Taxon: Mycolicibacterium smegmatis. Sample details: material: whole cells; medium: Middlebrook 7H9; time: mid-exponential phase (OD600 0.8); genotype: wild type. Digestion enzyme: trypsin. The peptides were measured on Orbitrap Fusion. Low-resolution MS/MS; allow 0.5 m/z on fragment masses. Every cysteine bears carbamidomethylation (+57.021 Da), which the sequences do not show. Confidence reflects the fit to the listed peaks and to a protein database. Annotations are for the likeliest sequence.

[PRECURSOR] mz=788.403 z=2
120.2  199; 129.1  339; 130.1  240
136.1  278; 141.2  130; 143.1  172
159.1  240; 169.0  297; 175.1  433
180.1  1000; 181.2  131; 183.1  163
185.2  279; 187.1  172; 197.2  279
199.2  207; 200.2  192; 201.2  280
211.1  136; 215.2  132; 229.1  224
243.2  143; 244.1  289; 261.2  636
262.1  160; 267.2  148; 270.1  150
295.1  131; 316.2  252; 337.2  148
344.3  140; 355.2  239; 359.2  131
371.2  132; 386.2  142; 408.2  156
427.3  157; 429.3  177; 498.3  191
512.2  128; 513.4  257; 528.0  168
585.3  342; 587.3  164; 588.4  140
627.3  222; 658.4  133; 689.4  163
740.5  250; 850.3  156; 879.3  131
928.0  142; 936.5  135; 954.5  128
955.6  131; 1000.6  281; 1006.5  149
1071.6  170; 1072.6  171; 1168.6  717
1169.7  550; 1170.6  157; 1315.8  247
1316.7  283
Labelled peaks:
ion	m/z
y3 +HRD	427.3
y4 +A	498.3
y5 +E	627.3
y6 +L	740.5
y8 +FL	1000.6
y9 +A	1071.6
y10 +P	1168.6
y10^2	585.3
y11 +F	1315.8
y11^2	658.4
b2 +IM[Oxidation]	261.2
b3 +F	408.2
b2-H2O	243.2
immonium F	120.2
y10+i	1169.7
Candidate: IM[Oxidation]FPAFLLEAHRD - near certain
Calculated monoisotopic mass: 1574.7915 Da
Share of listed intensity explained: 30%
Measured neutral mass: 1574.791 Da
Order not fixed by the main ion series: I1-M2, F6-L7, H11-D13